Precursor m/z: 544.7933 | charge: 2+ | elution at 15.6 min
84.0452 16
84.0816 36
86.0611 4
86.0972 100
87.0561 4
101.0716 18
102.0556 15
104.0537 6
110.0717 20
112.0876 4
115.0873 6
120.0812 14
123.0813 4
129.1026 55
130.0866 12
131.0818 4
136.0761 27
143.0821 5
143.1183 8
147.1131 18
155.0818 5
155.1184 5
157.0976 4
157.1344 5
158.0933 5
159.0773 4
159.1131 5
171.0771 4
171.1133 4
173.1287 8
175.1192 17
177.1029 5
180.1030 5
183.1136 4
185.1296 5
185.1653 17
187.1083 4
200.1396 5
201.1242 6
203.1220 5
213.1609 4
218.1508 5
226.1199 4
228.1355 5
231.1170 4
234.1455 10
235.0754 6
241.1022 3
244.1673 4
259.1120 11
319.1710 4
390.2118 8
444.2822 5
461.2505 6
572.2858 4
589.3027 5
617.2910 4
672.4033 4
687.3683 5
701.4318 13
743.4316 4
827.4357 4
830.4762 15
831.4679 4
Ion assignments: y(1) +K at 147.1131; y(2) +S at 234.1455; y(4) +PL at 444.2822; y(6) +TR at 701.4318; y(7) +E at 830.4762; b(2) +[+27.9949]-MV at 259.1120; y(1)-H2O at 129.1026; y(1)-NH3 at 130.0866; b(2)-H2O at 241.1022; a(2) at 231.1170; Imm-E-H2O at 84.0452; Imm-K-NH3 at 84.0816; Imm-L/I at 86.0972; Imm-E at 102.0556; Imm-M at 104.0537; Imm-R-NH3 at 112.0876
Candidates, best first:
- [+27.9949]-MVETRPLSK, good
Mass error: +2.3 ppm
Share of listed intensity explained: 50%
Bond coverage: 5 of 8
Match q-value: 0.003
From protein: Small ribosomal subunit protein uS17 (rpsQ, A0A0K2G9L5)
Location: 63-71

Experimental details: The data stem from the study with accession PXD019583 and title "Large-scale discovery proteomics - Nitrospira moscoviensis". Material from Nitrospira moscoviensis was analysed. Conditions of this sample: strain: M-1; genome: NZ_CP011801.1; material: cells; medium: NOB mineral salts medium with nitrite; setting: membrane bioreactor, steady state; extract: membrane protein fraction (DDM solubilised). Peptides were produced with trypsin as the protease. Data were collected on Q Exactive.